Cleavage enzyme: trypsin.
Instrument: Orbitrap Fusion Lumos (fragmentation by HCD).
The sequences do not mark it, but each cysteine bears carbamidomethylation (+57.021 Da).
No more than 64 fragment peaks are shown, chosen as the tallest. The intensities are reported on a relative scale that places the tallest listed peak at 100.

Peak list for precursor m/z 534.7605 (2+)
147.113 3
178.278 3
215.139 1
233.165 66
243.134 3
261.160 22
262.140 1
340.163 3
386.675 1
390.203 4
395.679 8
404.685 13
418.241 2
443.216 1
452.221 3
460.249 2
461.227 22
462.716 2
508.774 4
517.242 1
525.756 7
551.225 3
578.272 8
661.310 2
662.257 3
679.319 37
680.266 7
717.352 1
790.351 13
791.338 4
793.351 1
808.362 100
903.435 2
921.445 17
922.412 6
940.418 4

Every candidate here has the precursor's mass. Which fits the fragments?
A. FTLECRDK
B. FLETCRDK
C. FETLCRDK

Result: B, FLETCRDK.

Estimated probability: 99%
Fragment ions: {"147.113": "y1", "215.139": "internal LE-CO", "233.165": "a2", "243.134": "internal LE", "261.160": "b2", "262.140": "y2", "340.163": "y5++", "390.203": "b3", "395.679": "b6-NH3++", "404.685": "y6++", "418.241": "y3", "452.221": "y7-H2O++", "461.227": "y7++", "525.756": "prec-H2O++", "578.272": "y4", "661.310": "y5-H2O", "679.319": "y5", "790.351": "b6-NH3", "791.338": "y6-NH3", "808.362": "y6", "903.435": "y7-H2O", "921.445": "y7", "922.412": "b7"}